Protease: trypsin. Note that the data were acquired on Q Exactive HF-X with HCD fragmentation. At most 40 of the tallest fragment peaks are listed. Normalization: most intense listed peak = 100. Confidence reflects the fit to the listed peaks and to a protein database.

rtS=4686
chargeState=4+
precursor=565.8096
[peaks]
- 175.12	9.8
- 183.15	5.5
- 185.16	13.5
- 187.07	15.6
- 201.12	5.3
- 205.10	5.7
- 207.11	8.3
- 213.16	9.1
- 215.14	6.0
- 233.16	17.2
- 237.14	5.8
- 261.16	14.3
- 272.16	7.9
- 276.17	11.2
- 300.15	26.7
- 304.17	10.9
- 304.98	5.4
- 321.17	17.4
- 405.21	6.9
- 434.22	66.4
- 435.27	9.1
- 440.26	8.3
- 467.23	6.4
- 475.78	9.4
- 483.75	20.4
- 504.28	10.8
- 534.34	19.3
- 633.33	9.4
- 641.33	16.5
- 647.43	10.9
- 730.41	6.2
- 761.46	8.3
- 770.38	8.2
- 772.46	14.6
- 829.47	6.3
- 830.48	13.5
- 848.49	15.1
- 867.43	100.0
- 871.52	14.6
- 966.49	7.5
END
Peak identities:
175.12,y(1)
276.17,y(2)
405.21,y(3)
504.28,y(4)
641.33,y(5)
321.17,y(5)^2
770.38,y(6)
867.43,y(7)
434.22,y(7)^2
966.49,y(8)
483.75,y(8)^2
633.33,y(11)^2
435.27,b(4)
534.34,b(5)
647.43,b(6)
761.46,b(7)
848.49,b(8)
830.48,b(8)-H2O
185.16,internal VL-CO
187.07,internal GE
205.10,internal FG
213.16,internal VL
300.15,internal GEI
467.23,internal HVET
Possible peptides:
* LALHVLNSFGEIVPEHVETR: 99%
Elemental formula: C102H162N28O30
Mass error: +3.6 ppm
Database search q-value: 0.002
Measured neutral mass: 2259.209 Da
Residues the ladder does not order: L1-H4, G10-I12